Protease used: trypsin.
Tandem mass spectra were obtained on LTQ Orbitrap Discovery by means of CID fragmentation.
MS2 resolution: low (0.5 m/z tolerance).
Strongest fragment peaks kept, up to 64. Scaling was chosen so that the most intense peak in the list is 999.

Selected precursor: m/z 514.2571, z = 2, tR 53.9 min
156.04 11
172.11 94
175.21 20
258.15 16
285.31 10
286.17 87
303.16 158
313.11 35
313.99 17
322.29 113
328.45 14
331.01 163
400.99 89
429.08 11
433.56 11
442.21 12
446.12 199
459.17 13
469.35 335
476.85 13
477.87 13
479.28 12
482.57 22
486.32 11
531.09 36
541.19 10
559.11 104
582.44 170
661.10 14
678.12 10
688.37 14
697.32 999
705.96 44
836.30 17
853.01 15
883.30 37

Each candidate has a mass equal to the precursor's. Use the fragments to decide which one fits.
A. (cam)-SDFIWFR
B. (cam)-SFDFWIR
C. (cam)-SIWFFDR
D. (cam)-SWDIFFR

(D)
Matching the b and y ions to the spectrum gives 6 for A, 4 for B, 5 for C and 12 for D.

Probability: 0.85
Peaks accounted for: y1+ (175.21), y2+ (322.29), y3+ (469.35), y4+ (582.44), y5+ (697.32), y6+ (883.30), b2+ (331.01), b3+ (446.12), b4+ (559.11), b2-H2O+ (313.11), a2+ (303.16), a4+ (531.09)